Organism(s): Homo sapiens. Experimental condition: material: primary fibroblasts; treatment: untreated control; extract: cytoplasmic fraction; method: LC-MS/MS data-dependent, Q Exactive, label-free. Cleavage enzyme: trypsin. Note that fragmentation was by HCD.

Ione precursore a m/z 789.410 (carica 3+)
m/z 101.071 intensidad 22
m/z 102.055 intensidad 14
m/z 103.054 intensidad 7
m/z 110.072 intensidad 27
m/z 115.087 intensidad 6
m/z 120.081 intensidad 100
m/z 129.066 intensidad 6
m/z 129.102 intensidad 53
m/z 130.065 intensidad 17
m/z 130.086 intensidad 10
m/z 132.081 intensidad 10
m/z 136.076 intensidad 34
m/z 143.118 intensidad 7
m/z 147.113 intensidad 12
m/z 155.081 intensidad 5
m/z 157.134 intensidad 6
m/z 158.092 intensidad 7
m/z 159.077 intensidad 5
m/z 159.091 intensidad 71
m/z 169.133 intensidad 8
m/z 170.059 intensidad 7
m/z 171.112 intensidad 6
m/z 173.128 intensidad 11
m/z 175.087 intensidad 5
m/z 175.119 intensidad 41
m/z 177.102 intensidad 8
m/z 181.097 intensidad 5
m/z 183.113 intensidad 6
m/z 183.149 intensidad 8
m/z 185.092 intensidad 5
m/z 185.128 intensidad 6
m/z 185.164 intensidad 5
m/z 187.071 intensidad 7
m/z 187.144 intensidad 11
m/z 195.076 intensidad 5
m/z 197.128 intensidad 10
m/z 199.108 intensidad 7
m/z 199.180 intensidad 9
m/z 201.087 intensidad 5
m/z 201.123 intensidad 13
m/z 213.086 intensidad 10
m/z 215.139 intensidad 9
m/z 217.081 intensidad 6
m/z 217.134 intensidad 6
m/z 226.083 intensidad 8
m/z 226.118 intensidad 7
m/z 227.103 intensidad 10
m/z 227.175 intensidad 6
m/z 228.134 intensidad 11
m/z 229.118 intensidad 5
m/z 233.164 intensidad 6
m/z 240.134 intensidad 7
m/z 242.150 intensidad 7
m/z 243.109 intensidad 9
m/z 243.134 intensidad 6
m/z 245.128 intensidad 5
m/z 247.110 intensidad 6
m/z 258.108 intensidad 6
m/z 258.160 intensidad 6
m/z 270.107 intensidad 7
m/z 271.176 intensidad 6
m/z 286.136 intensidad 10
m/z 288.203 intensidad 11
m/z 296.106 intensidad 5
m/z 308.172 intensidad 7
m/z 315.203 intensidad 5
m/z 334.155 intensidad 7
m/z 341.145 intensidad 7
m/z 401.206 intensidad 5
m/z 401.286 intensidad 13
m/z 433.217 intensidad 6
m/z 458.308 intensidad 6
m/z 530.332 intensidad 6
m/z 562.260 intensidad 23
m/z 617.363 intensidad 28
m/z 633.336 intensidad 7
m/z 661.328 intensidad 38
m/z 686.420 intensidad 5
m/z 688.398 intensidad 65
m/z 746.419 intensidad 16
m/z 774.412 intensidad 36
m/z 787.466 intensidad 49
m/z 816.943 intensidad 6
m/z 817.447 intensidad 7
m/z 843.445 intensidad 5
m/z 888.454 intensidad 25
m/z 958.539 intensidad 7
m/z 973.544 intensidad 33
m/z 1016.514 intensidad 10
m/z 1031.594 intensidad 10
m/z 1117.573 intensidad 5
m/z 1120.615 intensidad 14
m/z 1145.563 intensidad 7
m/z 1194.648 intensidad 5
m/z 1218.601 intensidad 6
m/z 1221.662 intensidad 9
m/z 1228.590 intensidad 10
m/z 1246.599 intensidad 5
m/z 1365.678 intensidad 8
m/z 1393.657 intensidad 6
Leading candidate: RFEEVINQETFWVASEILR 99%
Monoisotopic mass: 2365.2066 Da; Share of listed intensity explained: 61%; Cleavages seen: 16 of 18; Protein: Rap guanine nucleotide exchange factor 2 (RAPGEF2, Q9Y4G8); Location: 759-777; Protein's organism: Homo sapiens; Residues whose order the peaks leave open: R1-E3
Fragment matches:
mz,ion
101.071,imm. Q
102.055,imm. E
120.081,imm. F
143.118,int. VA-CO
158.092,y1-NH3
159.077,int. AS
159.091,imm. W
171.112,int. VA
175.119,y1
199.180,int. IL-CO
201.123,int. EV-CO
215.139,int. EI-CO
217.081,int. SE
227.175,int. IL
228.134,int. IN
229.118,int. EV
243.109,int. NQ
243.134,int. EI
258.108,int. QE
271.176,y2-NH3
288.203,y2
334.155,int. FW
401.286,y3
433.217,b3
530.332,y4
562.260,b4
617.363,y5
633.336,a5
661.328,b5
688.398,y6
746.419,a6
774.412,b6
787.466,y7
888.454,b7
973.544,y8
1016.514,b8
1120.615,y9
1145.563,b9
1218.601,a10
1221.662,y10
1228.590,b10-H2O
1246.599,b10